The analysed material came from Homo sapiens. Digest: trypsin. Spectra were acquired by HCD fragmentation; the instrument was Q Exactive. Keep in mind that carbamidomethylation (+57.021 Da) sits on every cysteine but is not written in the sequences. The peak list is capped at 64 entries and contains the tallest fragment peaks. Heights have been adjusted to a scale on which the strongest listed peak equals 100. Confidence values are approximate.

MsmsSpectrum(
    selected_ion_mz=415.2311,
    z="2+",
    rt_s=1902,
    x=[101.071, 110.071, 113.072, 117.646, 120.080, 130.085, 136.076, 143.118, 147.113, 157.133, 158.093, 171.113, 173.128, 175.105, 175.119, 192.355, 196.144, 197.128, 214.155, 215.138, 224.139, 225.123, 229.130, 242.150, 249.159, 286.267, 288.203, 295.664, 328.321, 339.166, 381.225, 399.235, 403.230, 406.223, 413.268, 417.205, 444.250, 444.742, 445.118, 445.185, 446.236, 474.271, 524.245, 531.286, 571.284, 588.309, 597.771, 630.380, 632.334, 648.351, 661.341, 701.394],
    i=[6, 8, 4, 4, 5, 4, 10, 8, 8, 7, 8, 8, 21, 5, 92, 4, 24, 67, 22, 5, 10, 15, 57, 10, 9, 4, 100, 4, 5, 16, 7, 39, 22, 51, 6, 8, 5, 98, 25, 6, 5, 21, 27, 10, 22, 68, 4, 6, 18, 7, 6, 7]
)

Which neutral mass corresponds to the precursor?
828.448 Da, where the mass equals 2 times (m/z − 1.00728).

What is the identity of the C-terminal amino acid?
That is arginine (R).

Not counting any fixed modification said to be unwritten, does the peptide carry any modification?
The answer is no.

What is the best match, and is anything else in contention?
QLNADLR
Confidence in the match: 99%

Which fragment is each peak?
y1 (175.119) | y2 (288.203) | y3 (403.230) | y4 (474.271) | y5 (588.309) | y6 (701.394) | b2 (242.150) | y1-NH3 (158.093) | y5-NH3 (571.284) | b2-H2O (224.139) | b2-NH3 (225.123) | b3-NH3 (339.166) | b5-H2O (524.245) | a1 (101.071) | a2 (214.155) | precursor-H2O 2+ (406.223)

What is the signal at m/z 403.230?
The peak at m/z 403.230 is assigned to y3, which represents the last 3 residues (DLR), charge 1+.

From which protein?
Tubulin beta-3 chain (TUBB3, Q13509), residues 245 to 251 (not unique: other genes encoding it, 9).

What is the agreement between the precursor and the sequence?
The calculated m/z is 415.2300, so the error is +2.7 ppm.